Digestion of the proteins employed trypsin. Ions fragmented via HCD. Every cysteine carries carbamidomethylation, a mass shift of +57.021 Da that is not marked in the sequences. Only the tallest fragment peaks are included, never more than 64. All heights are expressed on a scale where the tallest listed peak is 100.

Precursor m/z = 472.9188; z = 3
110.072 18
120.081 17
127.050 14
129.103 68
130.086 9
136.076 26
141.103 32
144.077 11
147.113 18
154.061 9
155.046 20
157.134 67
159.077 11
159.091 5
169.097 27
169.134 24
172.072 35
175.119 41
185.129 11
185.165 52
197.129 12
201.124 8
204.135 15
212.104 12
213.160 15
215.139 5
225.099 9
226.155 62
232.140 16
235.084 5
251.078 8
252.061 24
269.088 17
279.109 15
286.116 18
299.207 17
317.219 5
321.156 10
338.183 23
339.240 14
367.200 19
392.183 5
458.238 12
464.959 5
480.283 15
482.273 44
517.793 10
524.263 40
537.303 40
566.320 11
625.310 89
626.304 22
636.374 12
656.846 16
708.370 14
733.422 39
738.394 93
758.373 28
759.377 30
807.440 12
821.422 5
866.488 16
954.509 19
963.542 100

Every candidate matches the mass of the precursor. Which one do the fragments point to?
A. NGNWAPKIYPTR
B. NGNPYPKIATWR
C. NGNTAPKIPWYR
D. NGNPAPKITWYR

D, that is, NGNPAPKITWYR.

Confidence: 99%
Labelled peaks: imm(Y) at 136.076; int(PA-CO) at 141.103; a2 at 144.077; b2-H2O at 154.061; b2-NH3 at 155.046; imm(W) at 159.091; int(PA) at 169.097; b2 at 172.072; y1 at 175.119; int(IT-H2O) at 197.129; int(NP) at 212.104; int(IT) at 215.139; int(PK) at 226.155; b3-NH3 at 269.088; b3 at 286.116; y2-NH3 at 321.156; y2 at 338.183; int(PKI) at 339.240; y7++ at 482.273; y8++ at 517.793; y3 at 524.263; y9++ at 566.320; y4 at 625.310; y5 at 738.394; y6 at 866.488; y7 at 963.542